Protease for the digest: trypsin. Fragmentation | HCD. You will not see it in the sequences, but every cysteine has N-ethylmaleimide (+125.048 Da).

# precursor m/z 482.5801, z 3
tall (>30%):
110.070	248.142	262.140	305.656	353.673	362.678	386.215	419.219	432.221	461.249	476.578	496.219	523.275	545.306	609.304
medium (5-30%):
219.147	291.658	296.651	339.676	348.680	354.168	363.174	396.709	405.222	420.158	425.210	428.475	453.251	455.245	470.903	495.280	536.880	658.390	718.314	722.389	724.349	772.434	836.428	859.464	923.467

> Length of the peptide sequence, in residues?
Its length is 13 residues.

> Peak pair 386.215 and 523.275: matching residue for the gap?
It works out to 137.060, which fits histidine (H) (residue mass 137.059).

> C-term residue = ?
Arginine, i.e. R.

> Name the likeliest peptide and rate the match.
RAASHSNLLSM(ox)SR (very strong)

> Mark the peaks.
mz,ion
496.219,y4
609.304,y5 +L
722.389,y6 +L
836.428,y7 +N
923.467,y8 +S
386.215,b4
523.275,b5 +H
262.140,b5^2
305.656,b6^2 +S
724.349,b7 +N
362.678,b7^2
419.219,b8^2 +L
432.221,y4-CH4SO
545.306,y5-CH4SO
658.390,y6-CH4SO
772.434,y7-CH4SO
859.464,y8-CH4SO
296.651,b6-H2O^2
353.673,b7-H2O^2
354.168,b7-NH3^2
495.280,a5
461.249,prec-CH4SO^3
476.578,prec-H2O^3
110.070,imm. H

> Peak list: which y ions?
y4, y5, y6, y7 and y8.